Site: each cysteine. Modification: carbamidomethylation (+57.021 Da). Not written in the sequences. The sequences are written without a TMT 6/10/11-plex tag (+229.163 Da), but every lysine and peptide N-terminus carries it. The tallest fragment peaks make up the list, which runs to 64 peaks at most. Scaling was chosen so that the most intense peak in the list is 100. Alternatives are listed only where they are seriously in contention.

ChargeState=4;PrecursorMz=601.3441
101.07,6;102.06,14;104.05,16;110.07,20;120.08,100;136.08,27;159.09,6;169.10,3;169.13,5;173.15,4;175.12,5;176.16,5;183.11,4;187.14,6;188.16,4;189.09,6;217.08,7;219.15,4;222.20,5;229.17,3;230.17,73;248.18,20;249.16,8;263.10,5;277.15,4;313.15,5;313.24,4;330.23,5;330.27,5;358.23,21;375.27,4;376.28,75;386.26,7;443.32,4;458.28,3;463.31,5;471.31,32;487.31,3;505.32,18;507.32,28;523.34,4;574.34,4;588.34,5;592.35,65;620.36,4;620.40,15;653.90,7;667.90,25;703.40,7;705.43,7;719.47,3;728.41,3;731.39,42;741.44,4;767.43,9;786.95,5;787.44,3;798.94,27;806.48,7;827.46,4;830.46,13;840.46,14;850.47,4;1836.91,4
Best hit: QLMEVFKFDTISEK
Probability correct: 99%
Modified residues: only the fixed ones
Elemental formula: C102[13C]12H183N20[15N]3O30S
Calculated mass: 2401.3536 Da
Mass error: -2.6 ppm
Explained intensity: 72%
Backbone bonds with an ion: 11 of 13
Peak annotations: y1+ 376.28, y2+ 505.32, y3+ 592.35, y4+ 705.43, y5+ 806.48, y9++ 786.95, b1+ 358.23, b2+ 471.31, b4+ 731.39, b5+ 830.46, b7++ 667.90, b8++ 741.44, b9++ 798.94, y2-H2O+ 487.31, y3-H2O+ 574.34, b10-H2O++ 840.46, a1+ 330.23, a2+ 443.32, a4+ 703.40, int(DT-CO) 189.09, int(DT) 217.08, int(FD) 263.10, int(KFD) 620.36, int(FKFD) 767.43, Q immonium 101.07, E immonium 102.06, M immonium 104.05, F immonium 120.08, tag ion 230.17

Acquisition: This one is from Mus musculus. Experimental condition: material: primary lung fibroblasts; tmt channels: control, hypoosmotic, hyperosmotic, low temperature, high temperature (duplicates) mixed in one run. Proteolytic enzyme: trypsin. For these measurements the instrument was Q Exactive and fragmentation was done by HCD.